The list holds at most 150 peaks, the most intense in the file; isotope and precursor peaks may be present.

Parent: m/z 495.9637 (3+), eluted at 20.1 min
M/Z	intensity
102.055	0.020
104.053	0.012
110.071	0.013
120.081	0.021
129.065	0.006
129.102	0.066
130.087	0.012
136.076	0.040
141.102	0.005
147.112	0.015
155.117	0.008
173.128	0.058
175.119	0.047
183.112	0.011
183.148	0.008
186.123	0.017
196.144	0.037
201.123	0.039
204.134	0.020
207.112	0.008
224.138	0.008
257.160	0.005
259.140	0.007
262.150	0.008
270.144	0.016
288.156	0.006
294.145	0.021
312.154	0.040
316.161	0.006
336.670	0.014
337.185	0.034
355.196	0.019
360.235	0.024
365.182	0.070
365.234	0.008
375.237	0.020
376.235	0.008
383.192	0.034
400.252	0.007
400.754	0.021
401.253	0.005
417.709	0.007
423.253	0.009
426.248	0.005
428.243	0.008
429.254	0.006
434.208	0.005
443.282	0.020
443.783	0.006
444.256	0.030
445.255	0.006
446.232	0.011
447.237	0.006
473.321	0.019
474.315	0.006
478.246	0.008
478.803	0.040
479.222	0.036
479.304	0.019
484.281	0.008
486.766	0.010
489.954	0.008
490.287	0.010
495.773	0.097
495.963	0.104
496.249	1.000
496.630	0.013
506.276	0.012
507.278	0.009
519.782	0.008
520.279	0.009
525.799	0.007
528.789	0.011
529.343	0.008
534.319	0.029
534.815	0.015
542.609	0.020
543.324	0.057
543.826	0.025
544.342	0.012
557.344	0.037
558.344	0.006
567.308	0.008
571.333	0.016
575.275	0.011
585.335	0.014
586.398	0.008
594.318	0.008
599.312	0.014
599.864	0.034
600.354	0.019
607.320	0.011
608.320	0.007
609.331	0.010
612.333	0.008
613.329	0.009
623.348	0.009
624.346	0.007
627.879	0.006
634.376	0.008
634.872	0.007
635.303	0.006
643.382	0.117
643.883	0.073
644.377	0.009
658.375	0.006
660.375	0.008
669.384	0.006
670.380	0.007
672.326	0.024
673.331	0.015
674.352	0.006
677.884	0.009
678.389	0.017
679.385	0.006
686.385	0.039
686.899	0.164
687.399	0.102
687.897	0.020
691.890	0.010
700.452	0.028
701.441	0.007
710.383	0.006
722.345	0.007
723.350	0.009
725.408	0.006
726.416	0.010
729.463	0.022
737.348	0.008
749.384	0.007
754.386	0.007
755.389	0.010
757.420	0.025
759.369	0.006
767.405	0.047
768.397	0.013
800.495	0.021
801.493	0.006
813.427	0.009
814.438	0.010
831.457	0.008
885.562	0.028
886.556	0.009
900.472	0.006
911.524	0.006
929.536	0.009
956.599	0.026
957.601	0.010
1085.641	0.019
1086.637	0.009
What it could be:
* LSSLEAGKNLLGKR	firm, 99%
PTMs: none
Chemical formula: C64H116N20O20
Precursor mass error: +1.2 ppm
Explained intensity: 32%
Bonds covered: 11 of 13
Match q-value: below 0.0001
Explained peaks: 102.055 immonium E, 173.128 a2+, 175.119 y1+, 183.112 b2-H2O+, 201.123 b2+, 257.160 int(AGK), 270.144 b3-H2O+, 288.156 b3+, 360.235 y3+, 429.254 y12+++, 443.282 y8++, 443.783 y8++ M+1, 473.321 y4+, 478.803 y9++, 479.304 y9++ M+1, 489.954 precursor-H2O+++, 490.287 precursor-NH3+++, 495.963 precursor+++, 534.319 y10-H2O++, 543.324 y10++, 543.826 y10++ M+1, 586.398 y5+, 599.864 y11++, 634.376 y12-H2O++, 634.872 y12-H2O++ M+1, 643.382 y12++, 643.883 y12++ M+1, 678.389 y13-NH3++, 686.899 y13++, 687.399 y13++ M+1, 687.897 y13++ M+2, 700.452 y6+, 885.562 y8+, 900.472 b9+, 956.599 y9+, 957.601 y9+ M+1, 1085.641 y10+, 1086.637 y10+ M+1
Likely interfering peptide: KINDGAYDTMISR [z=3] - 262.150 y2+, 375.237 y3+, 506.276 y4+, 599.312 b6+, 607.320 y5+, 722.345 y6+

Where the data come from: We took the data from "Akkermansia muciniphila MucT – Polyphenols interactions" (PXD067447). The sample originates from Akkermansia muciniphila ATCC BAA-835. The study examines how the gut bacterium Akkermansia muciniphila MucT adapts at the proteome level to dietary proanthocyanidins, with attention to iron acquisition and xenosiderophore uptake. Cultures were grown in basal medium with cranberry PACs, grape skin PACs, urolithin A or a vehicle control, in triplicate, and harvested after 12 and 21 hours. Conditions of this sample: strain: MucT (ATCC BAA-835); material: cells; medium: basal medium; treatment: vehicle control; time: 21 h. Peptides were produced with trypsin as the protease. Peptides were fragmented with HCD and the spectra were recorded on Orbitrap Exploris 480.